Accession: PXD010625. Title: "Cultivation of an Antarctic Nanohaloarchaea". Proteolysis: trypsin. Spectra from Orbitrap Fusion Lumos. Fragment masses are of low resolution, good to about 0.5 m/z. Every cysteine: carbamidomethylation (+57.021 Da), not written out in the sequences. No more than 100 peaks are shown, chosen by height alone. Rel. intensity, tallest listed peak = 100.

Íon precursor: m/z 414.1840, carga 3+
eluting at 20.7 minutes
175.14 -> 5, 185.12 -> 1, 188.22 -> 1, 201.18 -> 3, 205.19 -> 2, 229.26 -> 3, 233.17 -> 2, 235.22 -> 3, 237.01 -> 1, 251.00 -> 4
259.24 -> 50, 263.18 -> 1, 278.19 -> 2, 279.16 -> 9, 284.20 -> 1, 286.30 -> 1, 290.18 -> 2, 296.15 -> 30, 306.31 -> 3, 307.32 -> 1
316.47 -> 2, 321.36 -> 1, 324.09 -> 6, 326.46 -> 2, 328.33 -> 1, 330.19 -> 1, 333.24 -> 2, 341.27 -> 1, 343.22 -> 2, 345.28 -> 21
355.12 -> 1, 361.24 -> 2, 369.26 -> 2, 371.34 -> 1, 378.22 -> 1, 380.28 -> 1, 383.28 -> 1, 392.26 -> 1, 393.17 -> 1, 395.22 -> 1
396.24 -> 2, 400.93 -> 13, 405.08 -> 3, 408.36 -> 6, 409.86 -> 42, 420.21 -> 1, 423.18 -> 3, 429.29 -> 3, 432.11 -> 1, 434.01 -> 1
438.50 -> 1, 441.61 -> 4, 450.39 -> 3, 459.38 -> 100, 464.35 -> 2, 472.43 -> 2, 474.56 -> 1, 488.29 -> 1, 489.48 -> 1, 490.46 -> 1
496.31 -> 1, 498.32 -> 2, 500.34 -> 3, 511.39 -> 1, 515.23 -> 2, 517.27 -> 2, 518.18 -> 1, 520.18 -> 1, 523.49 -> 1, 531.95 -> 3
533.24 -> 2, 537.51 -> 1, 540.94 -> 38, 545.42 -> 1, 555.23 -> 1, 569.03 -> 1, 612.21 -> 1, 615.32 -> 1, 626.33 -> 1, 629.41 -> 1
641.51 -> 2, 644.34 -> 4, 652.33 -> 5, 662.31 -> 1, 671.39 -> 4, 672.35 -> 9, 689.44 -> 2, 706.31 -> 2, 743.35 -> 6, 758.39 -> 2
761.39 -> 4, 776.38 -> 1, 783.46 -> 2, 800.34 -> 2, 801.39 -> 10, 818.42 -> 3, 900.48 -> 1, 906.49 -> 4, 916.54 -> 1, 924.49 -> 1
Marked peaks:
y1 175.14
y2 290.18
y4 517.27
y4 2+ 259.24
y6 689.44
y6 2+ 345.28
y7 818.42
y7 2+ 409.86
y8 2+ 459.38
y9 2+ 540.94
b2 324.09
b3 423.18
y6-NH3 672.35
y7-NH3 801.39
y7-H2O 2+ 400.93
b3-H2O 405.08
a2 or b5-H2O 2+ 296.15
y4 isotope 518.18
Proposed sequence: CYVEGDARDR
Estimated confidence: confident, 99%
Observed mass: 1239.530 Da